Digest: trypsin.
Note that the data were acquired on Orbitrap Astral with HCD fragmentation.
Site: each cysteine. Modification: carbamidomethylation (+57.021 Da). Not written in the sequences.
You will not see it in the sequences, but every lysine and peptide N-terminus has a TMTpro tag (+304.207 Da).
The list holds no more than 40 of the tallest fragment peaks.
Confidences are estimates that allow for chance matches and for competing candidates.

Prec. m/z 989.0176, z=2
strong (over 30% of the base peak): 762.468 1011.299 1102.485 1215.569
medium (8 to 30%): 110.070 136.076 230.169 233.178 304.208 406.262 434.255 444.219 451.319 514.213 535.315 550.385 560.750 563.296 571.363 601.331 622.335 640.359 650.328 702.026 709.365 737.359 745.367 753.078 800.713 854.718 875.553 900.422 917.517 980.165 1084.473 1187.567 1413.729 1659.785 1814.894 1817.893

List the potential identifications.
EESSYSDIPDVK
ID confidence: high
Could also be: n/a

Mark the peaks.
- b7, 1102.485
- y4, 762.468
- b8, 1215.569
- b5, 900.422
- b4, 737.359
- b1, 434.255
- a1, 406.262
- y5, 875.553
- b7-H2O, 1084.473
- immonium Y, 136.076
- y1, 451.319
- a4, 709.365
- b2, 563.296
- y2, 550.385
- b3, 650.328
- a8, 1187.567
- a3, 622.335

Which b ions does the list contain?
b1, b2, b3, b4, b5, b7 and b8.

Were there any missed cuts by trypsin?
None present.

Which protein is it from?
Volume-regulated anion channel subunit LRRC8A (LRRC8A, Q8IWT6), residues 358 to 369.

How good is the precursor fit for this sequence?
Theoretical m/z 989.0191; mass error -1.5 ppm.